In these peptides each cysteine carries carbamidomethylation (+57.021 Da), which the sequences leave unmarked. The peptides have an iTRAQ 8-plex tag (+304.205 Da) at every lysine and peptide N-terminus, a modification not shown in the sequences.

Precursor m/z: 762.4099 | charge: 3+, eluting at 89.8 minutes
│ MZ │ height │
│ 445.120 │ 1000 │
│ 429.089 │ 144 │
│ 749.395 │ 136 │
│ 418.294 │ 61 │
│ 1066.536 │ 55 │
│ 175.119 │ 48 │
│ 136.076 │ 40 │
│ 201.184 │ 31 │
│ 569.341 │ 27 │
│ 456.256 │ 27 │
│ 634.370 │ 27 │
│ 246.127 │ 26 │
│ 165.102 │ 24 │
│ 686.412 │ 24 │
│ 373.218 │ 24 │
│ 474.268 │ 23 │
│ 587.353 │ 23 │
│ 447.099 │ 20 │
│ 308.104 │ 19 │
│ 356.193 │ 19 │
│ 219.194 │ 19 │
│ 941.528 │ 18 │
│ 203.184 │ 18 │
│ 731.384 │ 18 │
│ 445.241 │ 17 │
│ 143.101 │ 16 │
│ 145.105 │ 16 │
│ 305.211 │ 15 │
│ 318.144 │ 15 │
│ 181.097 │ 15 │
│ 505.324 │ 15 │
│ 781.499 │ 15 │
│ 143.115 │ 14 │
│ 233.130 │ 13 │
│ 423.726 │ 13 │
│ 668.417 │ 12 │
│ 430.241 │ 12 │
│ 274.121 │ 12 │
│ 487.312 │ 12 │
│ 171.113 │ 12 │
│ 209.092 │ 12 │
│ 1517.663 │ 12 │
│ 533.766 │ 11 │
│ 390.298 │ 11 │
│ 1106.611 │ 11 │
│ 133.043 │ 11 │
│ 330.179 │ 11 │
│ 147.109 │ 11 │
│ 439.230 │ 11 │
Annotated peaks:
* 175.119 = y1 +R
* 373.218 = y3 +PT
* 474.268 = y4 +T
* 587.353 = y5 +L
* 686.412 = y6 +V
* 1106.611 = y9 +FCL
* 418.294 = b1 +L
* 505.324 = b2 +S
* 634.370 = b3 +E
* 749.395 = b4 +D
* 1066.536 = b7 +PYG
* 356.193 = y3-NH3
* 456.256 = y4-H2O
* 569.341 = y5-H2O
* 668.417 = y6-H2O
* 781.499 = y7-H2O
* 941.528 = y8-H2O
* 487.312 = b2-H2O
* 731.384 = b4-H2O
* 390.298 = a1
* 318.144 = internal PYG
* 133.043 = immonium C(cam)
* 136.076 = immonium Y
* 305.211 = intact tag
Best match: LSEDPYGIFCLVLTPTR
How sure: almost certain, 99%
Competing matches: n/a
PTMs: only the fixed ones
Explained intensity: 31%
Cleavages seen: 11 of 16
Stretches of unproven order: P5-G7, F9-L11, P15-T16

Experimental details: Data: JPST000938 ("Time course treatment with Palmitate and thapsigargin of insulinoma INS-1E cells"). Taxon: Rattus rattus. Sample details: material: INS-1E insulinoma cells; strain: INS-1E. The protein sample was treated with trypsin for digestion. Note that the data were acquired on LTQ Orbitrap Velos with HCD fragmentation.